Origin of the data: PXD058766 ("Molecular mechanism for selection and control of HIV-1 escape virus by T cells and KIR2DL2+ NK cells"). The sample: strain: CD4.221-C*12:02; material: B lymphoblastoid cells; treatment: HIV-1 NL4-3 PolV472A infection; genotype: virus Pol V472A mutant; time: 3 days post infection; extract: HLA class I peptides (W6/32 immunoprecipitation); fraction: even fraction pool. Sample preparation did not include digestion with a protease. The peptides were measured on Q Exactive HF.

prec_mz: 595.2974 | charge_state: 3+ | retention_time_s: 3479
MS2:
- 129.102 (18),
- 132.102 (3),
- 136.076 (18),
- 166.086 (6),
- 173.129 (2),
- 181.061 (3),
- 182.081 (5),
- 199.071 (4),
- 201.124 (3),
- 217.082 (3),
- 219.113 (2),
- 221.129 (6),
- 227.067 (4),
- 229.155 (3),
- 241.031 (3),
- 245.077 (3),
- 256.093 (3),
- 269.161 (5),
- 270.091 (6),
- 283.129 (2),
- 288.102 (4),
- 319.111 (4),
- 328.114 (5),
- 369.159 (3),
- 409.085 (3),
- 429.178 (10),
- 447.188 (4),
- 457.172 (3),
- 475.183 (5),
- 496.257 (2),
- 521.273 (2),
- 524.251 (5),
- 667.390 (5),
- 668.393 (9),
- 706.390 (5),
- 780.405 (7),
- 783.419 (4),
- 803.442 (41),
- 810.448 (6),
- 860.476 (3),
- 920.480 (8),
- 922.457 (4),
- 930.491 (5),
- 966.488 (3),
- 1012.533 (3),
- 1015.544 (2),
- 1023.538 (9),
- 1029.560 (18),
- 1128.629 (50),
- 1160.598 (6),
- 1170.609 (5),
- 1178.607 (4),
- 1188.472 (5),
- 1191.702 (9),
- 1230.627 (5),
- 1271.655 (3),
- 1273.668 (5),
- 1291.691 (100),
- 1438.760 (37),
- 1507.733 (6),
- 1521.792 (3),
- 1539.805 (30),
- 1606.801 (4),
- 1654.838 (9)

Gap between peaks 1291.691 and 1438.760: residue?
Subtraction gives 147.069, which matches the residue mass of phenylalanine (F) (147.068).

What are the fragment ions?
y(1) 132.102
y(2) 269.161
y(7) 930.491
y(8) 1029.560
y(9) 1128.629
y(10) 1291.691
y(11) 1438.760
y(12) 1539.805
y(13) 1654.838
b(2) 245.077
y(8)-NH3 1012.533
y(12)-H2O 1521.792
b(2)-H2O 227.067
b(3)-H2O 328.114
b(4)-H2O 475.183
a(2) 217.082
imm. Y 136.076

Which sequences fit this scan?
EDTFYVVSFRRDHL
P(correct): 99%
Alternatives: none in contention

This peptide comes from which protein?
Cyclic AMP-dependent transcription factor ATF-6 beta (ATF6B, Q99941, Homo sapiens), residues 589 to 602.

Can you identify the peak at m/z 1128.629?
m/z 1128.629 = y(9); the last 9 residues (VVSFRRDHL), charge 1+.

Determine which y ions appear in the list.
y1, y2, y7, y8, y9, y10, y11, y12 and y13.

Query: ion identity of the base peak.
Identity of m/z 1291.691: y(10) - the last 10 residues (YVVSFRRDHL), charge 1+.